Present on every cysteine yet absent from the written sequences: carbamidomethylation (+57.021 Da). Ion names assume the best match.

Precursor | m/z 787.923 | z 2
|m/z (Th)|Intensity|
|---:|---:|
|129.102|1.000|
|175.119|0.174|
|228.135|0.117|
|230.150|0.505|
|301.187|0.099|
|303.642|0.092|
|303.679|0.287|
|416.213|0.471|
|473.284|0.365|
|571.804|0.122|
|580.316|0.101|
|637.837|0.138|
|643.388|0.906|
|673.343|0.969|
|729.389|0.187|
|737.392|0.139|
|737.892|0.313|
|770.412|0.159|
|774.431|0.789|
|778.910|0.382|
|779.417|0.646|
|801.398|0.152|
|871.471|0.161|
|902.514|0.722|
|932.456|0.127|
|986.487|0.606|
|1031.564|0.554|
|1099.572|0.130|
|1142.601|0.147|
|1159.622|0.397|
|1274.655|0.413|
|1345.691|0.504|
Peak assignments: y1 at 175.119; y4 at 473.284; y6 at 643.388; y7 at 774.431; y8 at 902.514; y9 at 1031.564; y10 at 1159.622; y10(2+) at 580.316; y11 at 1274.655; y11(2+) at 637.837; y12 at 1345.691; y12(2+) at 673.343; y13(2+) at 737.392; b2 at 230.150; b3 at 301.187; b4 at 416.213; b7 at 801.398; b8 at 932.456; y10-17 at 1142.601; y10-17(2+) at 571.804; parent-18(2+) at 778.910; parent-17(2+) at 779.417; int(LN) at 228.135
Sequence: TKADQEKMGLALNR
Estimated confidence: 0.99
Other contenders: n/a
Modified residues: none
Chemical formula: C65H115N21O22S
Calculated mass: 1573.8246 Da
Backbone bonds with an ion: 10 of 13
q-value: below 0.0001
Order not shown by the fragments: G9-L10, A11-N13

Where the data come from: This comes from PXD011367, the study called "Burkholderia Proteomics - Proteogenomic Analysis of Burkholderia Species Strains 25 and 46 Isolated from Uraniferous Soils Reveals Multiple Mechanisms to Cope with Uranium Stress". Taxonomy: Burkholderia sp. H5.7(2011). Sample conditions: strain: SRS-46; genome: SAMN08567954; material: cells; treatment: uranyl nitrate; dose: 1000 µM uranium; time: 1 day; medium: 4 M medium with 0.04% yeast extract. Peptides were generated by digestion with trypsin. The spectra were recorded on Q Exactive.